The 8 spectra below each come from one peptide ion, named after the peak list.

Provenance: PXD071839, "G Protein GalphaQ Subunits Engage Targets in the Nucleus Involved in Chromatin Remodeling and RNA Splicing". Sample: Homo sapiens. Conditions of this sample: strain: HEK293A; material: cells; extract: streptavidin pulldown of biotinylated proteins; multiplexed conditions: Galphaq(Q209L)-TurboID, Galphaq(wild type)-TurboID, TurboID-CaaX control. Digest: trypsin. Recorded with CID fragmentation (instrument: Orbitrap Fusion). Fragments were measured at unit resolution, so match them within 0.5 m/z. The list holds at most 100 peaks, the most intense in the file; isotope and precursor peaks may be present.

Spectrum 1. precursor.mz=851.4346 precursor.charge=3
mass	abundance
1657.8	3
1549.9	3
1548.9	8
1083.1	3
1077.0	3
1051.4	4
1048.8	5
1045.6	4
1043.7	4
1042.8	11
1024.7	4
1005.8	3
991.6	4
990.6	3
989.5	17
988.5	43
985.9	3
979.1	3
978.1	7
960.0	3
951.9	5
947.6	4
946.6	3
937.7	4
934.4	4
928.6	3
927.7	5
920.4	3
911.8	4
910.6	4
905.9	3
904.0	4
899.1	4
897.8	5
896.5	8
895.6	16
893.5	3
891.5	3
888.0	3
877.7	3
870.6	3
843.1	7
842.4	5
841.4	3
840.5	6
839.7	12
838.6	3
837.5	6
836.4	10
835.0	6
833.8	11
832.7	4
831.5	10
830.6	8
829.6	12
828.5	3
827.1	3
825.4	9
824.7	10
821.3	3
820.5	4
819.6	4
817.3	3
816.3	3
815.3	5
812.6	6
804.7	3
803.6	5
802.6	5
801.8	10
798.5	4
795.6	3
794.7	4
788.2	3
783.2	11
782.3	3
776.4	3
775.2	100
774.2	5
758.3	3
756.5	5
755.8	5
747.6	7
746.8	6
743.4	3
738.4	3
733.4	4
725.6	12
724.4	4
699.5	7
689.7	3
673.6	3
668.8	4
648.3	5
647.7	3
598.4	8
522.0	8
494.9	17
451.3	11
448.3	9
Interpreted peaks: 448.3 y5^2+; 451.3 y1; 598.4 y2; 699.5 y3; 738.4 b4; 798.5 y4; 829.6 b12^2+; 895.6 y5; 896.5 y5 13C; 1042.8 y6 or b16-H2O^2+; 1657.8 b12
Match: (tmtpro)-GFDNPEENSSEFPVTFK(tmtpro) (confidence 90%)
Stretches of unproven order: G1-N4, P5-F12

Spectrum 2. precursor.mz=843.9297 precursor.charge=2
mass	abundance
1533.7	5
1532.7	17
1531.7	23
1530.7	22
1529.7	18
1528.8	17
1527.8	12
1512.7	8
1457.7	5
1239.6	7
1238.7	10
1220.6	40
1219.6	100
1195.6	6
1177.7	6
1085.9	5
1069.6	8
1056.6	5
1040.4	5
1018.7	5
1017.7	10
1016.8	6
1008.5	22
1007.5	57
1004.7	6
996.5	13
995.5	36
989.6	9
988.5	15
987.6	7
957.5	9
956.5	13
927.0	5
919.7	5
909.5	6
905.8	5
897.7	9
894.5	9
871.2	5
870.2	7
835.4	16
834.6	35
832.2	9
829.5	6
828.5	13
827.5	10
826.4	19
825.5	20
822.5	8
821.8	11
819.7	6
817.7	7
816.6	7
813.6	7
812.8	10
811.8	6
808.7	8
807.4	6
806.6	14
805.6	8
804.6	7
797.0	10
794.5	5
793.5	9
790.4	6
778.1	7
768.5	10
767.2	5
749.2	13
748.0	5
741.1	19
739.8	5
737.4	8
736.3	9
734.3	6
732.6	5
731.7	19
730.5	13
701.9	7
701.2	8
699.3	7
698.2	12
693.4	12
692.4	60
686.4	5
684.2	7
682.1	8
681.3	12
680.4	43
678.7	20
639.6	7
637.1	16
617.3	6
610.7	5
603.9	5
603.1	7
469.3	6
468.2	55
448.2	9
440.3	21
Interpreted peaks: 440.3 a1; 468.2 b1; 469.3 b1 13C; 680.4 b3; 681.3 b3 13C; 692.4 y6; 693.4 y6 13C; 790.4 y7-NH3; 793.5 b4; 794.5 b4 13C; 834.6 precursor-H2O^2+; 894.5 y8; 995.5 b6; 996.5 b6 13C; 1007.5 y9; 1008.5 y9 13C; 1177.7 b8-H2O; 1195.6 b8; 1219.6 y11; 1220.6 y11 13C; 1512.7 b11
Match: (tmtpro)-YPDISDSISTER (confidence 99%)
Stretches of unproven order: P2-D3, S5-D6, S7-I8, S9-E11

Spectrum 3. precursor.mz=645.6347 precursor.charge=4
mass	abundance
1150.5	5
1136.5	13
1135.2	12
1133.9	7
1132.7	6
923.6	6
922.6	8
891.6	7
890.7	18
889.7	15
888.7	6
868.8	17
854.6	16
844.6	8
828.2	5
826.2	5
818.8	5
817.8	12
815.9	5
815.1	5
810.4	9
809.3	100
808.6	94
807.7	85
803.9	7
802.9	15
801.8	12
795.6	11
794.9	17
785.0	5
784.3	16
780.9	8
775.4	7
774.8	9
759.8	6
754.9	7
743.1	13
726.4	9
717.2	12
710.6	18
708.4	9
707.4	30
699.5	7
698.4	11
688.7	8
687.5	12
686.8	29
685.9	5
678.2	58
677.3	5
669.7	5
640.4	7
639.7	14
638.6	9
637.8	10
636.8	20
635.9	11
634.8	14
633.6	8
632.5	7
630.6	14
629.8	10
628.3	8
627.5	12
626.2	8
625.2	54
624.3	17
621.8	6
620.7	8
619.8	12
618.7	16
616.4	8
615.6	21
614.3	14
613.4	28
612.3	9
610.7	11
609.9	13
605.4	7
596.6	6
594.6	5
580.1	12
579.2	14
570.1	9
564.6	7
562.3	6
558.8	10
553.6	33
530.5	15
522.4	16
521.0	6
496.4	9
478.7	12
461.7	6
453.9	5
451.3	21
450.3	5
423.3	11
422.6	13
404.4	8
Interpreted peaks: 404.4 b1; 451.3 y1; 522.4 y2; 553.6 y9^3+; 613.4 y8^2+; 625.2 b10^3+; 632.5 y3-H2O; 678.2 b6^2+; 707.4 y4; 708.4 y4 13C; 726.4 b7^2+ or y13^3+; 844.6 y5; 868.8 b9^2+; 922.6 b5
Match: (tmtpro)-VIIYEK(tmtpro)PHFHGQAK(tmtpro) (confidence 99%)
Stretches of unproven order: I2-E5, P7-F9, G11-Q12

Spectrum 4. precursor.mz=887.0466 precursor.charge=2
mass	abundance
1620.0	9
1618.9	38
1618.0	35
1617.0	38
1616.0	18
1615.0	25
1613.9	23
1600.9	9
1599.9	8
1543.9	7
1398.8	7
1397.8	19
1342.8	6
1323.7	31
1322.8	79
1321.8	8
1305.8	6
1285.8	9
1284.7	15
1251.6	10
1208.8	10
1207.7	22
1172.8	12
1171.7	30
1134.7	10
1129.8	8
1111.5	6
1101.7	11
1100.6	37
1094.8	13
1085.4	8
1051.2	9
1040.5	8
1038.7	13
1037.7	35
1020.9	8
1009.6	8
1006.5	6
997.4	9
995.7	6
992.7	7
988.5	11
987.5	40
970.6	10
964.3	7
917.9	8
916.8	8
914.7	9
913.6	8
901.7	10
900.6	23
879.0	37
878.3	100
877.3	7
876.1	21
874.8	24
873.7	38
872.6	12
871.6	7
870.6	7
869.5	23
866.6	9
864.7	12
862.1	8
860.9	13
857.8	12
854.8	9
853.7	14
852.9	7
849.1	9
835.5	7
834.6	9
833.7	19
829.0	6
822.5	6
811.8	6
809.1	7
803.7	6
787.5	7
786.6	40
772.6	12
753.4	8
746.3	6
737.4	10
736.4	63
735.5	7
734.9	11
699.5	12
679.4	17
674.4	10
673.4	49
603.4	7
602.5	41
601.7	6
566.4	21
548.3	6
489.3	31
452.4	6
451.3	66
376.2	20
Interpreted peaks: 376.2 b1; 451.3 y1; 452.4 y1 13C; 489.3 b2; 548.3 y2-H2O; 566.4 y2; 602.5 b3; 603.4 b3 13C; 673.4 b4; 674.4 b4 13C; 679.4 y3; 699.5 y10^2+; 736.4 y4; 737.4 y4 13C; 786.6 b5; 787.5 b5 13C; 872.6 a6; 873.7 y5; 874.8 y5 13C; 878.3 precursor-H2O^2+; 879.0 precursor-NH3^2+; 900.6 b6; 901.7 b6 13C; 987.5 y6; 988.5 y6 13C; 1009.6 a7; 1037.7 b7; 1038.7 b7 13C; 1094.8 b8; 1100.6 y7; 1101.7 y7 13C; 1171.7 y8; 1172.8 y8 13C; 1207.7 b9; 1208.8 b9 13C; 1284.7 y9; 1285.8 y9 13C; 1305.8 b10-NH3; 1322.8 b10; 1323.7 b10 13C; 1397.8 y10; 1398.8 y10 13C
Match: (tmtpro)-ALLALNHGLDK(tmtpro) (confidence 99%)
Stretches of unproven order: none

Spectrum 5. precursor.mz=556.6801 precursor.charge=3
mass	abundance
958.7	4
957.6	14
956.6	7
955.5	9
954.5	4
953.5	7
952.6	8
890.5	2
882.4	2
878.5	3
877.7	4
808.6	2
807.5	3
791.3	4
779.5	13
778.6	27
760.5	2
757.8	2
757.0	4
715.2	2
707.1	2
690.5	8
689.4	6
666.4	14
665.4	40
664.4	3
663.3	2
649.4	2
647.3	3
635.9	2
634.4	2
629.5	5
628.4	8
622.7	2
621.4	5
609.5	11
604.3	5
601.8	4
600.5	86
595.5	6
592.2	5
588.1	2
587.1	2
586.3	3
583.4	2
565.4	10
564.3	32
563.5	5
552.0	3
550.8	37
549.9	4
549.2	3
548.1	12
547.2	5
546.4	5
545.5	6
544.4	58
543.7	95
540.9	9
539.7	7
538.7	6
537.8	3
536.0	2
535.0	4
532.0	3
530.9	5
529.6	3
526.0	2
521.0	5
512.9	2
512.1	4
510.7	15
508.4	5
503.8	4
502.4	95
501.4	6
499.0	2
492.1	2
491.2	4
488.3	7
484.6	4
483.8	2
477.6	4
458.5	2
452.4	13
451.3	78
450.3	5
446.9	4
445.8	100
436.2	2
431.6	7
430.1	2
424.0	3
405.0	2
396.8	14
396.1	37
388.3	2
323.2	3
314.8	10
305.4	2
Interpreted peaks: 314.8 b3^2+; 396.1 b4^2+; 445.8 b5^2+; 451.3 y1; 452.4 y1 13C; 491.2 b2; 502.4 b6^2+; 550.8 precursor-H2O^3+; 564.3 y2; 565.4 y2 13C; 600.5 b8-H2O^2+ or a3; 609.5 b8^2+; 628.4 b3; 665.4 y3; 666.4 y3 13C; 778.6 y4; 779.5 y4 13C; 877.7 y5; 890.5 b5
Match: (tmtpro)-VSHYVLTIK(tmtpro) (confidence 99%)
Stretches of unproven order: V1-S2

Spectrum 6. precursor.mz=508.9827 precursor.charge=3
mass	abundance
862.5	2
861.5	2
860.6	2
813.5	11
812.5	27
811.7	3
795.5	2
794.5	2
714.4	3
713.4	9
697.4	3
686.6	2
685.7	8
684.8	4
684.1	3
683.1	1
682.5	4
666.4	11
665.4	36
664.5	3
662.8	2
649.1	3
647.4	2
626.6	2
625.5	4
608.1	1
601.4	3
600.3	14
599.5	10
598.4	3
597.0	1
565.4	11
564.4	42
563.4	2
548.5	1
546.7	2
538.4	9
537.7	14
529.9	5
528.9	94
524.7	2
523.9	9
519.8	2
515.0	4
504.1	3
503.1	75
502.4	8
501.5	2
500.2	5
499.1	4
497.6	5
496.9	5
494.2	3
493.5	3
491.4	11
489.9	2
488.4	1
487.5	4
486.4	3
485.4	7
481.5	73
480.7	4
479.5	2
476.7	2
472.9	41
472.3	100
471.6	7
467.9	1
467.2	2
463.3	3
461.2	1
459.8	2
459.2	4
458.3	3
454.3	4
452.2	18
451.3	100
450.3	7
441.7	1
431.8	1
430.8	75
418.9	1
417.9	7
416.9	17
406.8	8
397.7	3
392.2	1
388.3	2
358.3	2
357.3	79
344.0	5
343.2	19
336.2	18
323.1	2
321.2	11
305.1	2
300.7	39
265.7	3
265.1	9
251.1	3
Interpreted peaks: 265.1 b2^2+; 300.7 b3^2+; 357.3 b4^2+; 406.8 y4^2+; 430.8 b5^2+; 451.3 y1; 452.2 y1 13C; 463.3 y5^2+; 472.3 b6-H2O^2+; 481.5 b6^2+; 503.1 precursor-H2O^3+; 528.9 b7-H2O^2+; 537.7 b7^2+; 564.4 y2; 565.4 y2 13C; 600.3 b3; 601.4 b3 13C; 647.4 y3-H2O; 665.4 y3; 666.4 y3 13C; 713.4 b4; 714.4 b4 13C; 812.5 y4; 813.5 y4 13C; 860.6 b5
Match: (tmtpro)-SHAIFTIK(tmtpro) (confidence 99%)
Stretches of unproven order: S1-H2

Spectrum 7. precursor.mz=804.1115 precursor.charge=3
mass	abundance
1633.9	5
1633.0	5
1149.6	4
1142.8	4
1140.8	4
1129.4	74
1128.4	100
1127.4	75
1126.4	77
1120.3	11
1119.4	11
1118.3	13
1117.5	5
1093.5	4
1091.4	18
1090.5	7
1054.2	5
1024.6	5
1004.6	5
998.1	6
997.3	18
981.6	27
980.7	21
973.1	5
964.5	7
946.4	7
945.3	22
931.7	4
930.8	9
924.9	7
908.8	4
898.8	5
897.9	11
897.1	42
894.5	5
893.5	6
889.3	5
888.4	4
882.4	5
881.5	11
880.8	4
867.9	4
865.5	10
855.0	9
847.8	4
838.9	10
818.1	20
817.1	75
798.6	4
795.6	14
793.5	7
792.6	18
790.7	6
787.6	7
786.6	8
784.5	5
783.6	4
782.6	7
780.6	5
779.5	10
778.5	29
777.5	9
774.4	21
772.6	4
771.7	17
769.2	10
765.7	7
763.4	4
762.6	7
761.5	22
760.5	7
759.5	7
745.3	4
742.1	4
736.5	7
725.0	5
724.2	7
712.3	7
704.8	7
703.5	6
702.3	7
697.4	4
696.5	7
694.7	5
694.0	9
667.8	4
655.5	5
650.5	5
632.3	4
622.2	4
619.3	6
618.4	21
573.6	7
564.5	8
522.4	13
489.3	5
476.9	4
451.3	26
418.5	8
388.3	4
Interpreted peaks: 418.5 b1; 451.3 y1; 489.3 b2; 522.4 y2; 618.4 b3; 619.3 b3 13C; 650.5 y3; 694.0 b9^2+; 759.5 b10^2+; 761.5 y4-NH3; 778.5 y4; 779.5 y4 13C; 817.1 b11^2+; 893.5 y5; 897.1 y12^2+; 945.3 b13^2+; 980.7 b14^2+; 997.3 y14^2+; 1024.6 y6; 1633.0 b11; 1633.9 b11 13C
Match: (tmtpro)-IAELREELQMDQQAK(tmtpro) (confidence 99%)
Stretches of unproven order: L4-Q9

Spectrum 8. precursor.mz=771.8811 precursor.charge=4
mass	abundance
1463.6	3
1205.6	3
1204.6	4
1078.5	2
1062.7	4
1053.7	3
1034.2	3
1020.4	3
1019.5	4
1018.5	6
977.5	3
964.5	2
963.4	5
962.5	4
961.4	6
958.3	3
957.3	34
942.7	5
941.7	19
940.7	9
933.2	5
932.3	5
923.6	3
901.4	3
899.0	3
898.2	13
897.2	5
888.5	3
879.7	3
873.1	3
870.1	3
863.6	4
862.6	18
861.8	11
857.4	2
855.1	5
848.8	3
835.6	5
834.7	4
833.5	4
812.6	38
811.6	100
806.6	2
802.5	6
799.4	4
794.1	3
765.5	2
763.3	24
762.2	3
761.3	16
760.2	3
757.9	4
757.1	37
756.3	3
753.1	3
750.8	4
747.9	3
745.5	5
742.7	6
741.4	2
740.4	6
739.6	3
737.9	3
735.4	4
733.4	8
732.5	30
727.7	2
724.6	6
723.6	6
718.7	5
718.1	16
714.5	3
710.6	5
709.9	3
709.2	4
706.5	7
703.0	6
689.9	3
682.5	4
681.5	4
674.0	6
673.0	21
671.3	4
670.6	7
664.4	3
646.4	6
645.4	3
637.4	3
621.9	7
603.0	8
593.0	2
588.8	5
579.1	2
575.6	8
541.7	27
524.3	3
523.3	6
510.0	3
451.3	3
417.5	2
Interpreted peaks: 575.6 y13^3+; 862.6 y5 or y13^2+; 941.7 b6-H2O; 942.7 b6-H2O 13C; 977.5 y6
Match: (tmtpro)-SFFTDGSLDSWGTSEDADAPSK(tmtpro)R (confidence 98%)
Stretches of unproven order: S1-S10, W11-A17, D18-R23